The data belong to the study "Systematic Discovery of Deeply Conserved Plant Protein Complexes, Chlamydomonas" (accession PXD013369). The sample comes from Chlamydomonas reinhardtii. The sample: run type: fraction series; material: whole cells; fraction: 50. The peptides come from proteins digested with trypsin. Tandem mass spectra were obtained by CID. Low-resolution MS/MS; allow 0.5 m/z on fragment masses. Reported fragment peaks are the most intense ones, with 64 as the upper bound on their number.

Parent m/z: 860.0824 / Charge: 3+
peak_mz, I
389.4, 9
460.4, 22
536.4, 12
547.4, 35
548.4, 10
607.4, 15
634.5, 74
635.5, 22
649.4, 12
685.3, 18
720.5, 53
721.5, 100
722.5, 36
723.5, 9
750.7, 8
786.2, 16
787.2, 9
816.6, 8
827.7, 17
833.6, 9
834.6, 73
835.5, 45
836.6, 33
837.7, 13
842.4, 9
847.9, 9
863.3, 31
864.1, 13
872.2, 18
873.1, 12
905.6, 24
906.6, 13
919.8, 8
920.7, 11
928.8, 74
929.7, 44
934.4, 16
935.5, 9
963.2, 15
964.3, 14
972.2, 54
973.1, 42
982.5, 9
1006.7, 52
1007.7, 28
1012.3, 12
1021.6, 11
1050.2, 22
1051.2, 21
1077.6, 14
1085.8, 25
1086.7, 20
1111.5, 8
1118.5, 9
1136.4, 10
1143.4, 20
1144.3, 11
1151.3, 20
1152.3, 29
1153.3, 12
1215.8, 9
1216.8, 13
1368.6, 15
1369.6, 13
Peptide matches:
  LC(+57.02)YVALDFEQEMATALSSSALEK selected as M+2 80%
  LC(+57.02)YVALDFEQ(+0.98)EMATALSSSALEK selected as M+1 20%
Protein: Actin (P53498); Residues: 218-240; Protein's organism: Chlamydomonas reinhardtii; Neutral mass: 2577.225 Da (M+2 peak)
Ion assignments (top candidate): 721.5 y7 | 634.5 y6 | 928.8 b16++ or y17++ | 834.6 y8 | 972.2 b17++ | 720.5 b6 | 1006.7 y10 | 722.5 y7 iso1 | 547.4 y5 | 1152.3 y21++ | 1007.7 y10 iso1 | 1085.8 b20-H2O++ | 905.6 y9 | 635.5 y6 iso1 | 460.4 y4 | 1050.2 b19-H2O++ | 1151.3 b21++ | 685.3 b11++ | 827.7 b14-H2O++ | 786.2 b13++ | 607.4 b5 | 1368.6 b11 | 963.2 b17-H2O++ | 1077.6 y11 | 906.6 y9 iso1 | 1369.6 b11 iso1 | 536.4 b4 | 548.4 y5 iso1 | 1215.8 b22++ | 389.4 y3 | 982.5 b8 | 1111.5 b9 | 816.6 y8-H2O | 750.7 b12++